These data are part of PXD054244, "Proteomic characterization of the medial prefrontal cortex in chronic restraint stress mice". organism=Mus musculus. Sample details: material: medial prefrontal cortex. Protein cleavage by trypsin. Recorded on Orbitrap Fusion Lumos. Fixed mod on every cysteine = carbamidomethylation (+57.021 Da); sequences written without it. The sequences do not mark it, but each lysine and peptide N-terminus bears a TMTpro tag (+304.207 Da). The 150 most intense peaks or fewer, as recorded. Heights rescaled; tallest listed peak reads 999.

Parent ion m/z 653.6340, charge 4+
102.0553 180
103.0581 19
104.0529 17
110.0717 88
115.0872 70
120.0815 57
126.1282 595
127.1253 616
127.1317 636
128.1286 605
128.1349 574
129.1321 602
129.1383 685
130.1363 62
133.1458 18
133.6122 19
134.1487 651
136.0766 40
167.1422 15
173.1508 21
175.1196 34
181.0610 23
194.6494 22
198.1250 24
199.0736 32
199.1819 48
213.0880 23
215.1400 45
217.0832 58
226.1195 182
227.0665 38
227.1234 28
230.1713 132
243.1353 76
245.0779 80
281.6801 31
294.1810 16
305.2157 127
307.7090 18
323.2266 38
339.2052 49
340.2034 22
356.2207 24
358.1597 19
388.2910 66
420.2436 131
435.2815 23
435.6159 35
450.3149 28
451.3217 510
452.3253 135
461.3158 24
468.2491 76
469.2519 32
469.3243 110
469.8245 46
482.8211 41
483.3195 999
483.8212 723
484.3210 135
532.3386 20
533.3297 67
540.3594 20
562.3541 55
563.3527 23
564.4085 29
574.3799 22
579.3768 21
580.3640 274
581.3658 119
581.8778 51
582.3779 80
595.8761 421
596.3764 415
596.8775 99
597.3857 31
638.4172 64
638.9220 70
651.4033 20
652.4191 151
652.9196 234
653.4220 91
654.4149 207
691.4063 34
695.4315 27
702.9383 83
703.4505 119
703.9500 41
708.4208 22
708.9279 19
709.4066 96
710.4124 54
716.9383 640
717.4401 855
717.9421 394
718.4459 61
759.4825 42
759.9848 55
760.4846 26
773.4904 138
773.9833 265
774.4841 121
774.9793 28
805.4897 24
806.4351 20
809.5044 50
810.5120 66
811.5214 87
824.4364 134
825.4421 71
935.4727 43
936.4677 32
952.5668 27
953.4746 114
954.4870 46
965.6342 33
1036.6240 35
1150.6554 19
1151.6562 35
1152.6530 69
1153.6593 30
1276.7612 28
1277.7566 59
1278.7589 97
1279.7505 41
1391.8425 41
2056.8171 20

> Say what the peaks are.
451.3217 y1 +K, 580.3640 y2 +E, 709.4066 y3 +E, 824.4364 y4 +D, 953.4746 y5 +E, 420.2436 b1 +D, 533.3297 b2 +I, 965.6342 b3 +K, 483.3195 b3²⁺, 595.8761 b5²⁺ +PQ, 716.9383 b7²⁺ +LE, 773.4904 b8²⁺ +L, 562.3541 y2-H2O, 281.6801 y2-H2O²⁺, 691.4063 y3-H2O, 806.4351 y4-H2O, 935.4727 y5-H2O, 708.4208 b7-NH3²⁺, 198.1250 PQ-CO internal, 215.1400 LE-CO internal, 217.0832 ED-CO internal, 226.1195 PQ internal, 227.0665 ED-H2O internal, 243.1353 LE internal, 245.0779 ED internal, 339.2052 PQL internal, 356.2207 LEL internal, 358.1597 IED internal, 468.2491 PQLE internal, 102.0553 imm(E), 305.2157 whole tag, 126.1282 reporter, 127.1253 reporter, 127.1317 reporter, 128.1286 reporter, 128.1349 reporter, 129.1321 reporter, 129.1383 reporter, 130.1363 reporter, 133.1458 reporter, 134.1487 reporter, 103.0581 imm(E) iso1, 227.1234 PQ internal iso1, 452.3253 y1 iso1, 469.2519 PQLE internal iso1, 483.8212 b3²⁺ iso1, 484.3210 b3²⁺ iso2, 563.3527 y2-H2O iso1, 581.3658 y2 iso1, 596.3764 b5²⁺ iso1, 596.8775 b5²⁺ iso2, 708.9279 b7-NH3²⁺ iso1, 710.4124 y3 iso1, 717.4401 b7²⁺ iso1, 717.9421 b7²⁺ iso2, 718.4459 b7²⁺ iso3, 825.4421 y4 iso1, 936.4677 y5-H2O iso1

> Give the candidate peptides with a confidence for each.
DIKPQLELIEDEEK, 99%

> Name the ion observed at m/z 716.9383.
m/z 716.9383: b7²⁺, the first 7 residues (DIKPQLE), charge 2+.